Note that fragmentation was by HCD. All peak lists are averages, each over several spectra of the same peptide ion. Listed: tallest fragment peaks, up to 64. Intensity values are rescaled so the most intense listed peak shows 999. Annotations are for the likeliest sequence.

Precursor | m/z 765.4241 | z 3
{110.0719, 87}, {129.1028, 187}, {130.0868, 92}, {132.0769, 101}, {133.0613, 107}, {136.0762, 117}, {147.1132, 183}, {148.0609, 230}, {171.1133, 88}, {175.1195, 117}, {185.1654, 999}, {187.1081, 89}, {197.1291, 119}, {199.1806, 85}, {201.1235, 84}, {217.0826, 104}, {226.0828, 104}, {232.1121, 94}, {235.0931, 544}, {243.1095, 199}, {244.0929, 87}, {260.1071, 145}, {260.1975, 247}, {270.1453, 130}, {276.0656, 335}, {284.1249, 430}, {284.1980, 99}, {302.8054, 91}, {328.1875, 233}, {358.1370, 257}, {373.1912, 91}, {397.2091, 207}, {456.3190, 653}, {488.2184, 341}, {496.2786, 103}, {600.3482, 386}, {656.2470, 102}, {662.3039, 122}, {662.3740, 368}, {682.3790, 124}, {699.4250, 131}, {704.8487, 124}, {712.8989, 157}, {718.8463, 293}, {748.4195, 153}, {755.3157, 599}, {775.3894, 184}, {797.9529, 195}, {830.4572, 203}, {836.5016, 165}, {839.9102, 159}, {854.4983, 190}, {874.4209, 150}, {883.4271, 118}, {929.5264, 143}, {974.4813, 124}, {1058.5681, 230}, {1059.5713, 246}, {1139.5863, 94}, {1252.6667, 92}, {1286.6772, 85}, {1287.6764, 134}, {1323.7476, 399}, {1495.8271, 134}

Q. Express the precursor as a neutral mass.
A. Using (m/z − 1.00728) × 3, the mass is 2293.250 Da.

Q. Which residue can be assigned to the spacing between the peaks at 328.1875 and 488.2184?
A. The residue mass of cysteine (C) with carbamidomethylation is 160.0306, which matches the gap of 160.0309.

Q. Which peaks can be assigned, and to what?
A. 110.0719 [H immonium], 129.1028 [y1-H2O], 130.0868 [y1-NH3], 136.0762 [Y immonium], 147.1132 [y1], 185.1654 [a2], 260.1975 [y2], 270.1453 [internal ATP], 284.1980 [internal IVA], 328.1875 [b3], 373.1912 [internal C(+57.02)VI], 456.3190 [y4], 488.2184 [b4], 662.3740 [y11++], 712.8989 [y12++], 748.4195 [y13++], 797.9529 [y14++], 836.5016 [y7], 854.4983 [y15++], 1323.7476 [y11], 1495.8271 [y13]

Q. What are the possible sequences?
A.
1. LVDC(+57.02)VIVATPNYLHKDPVIK	0.99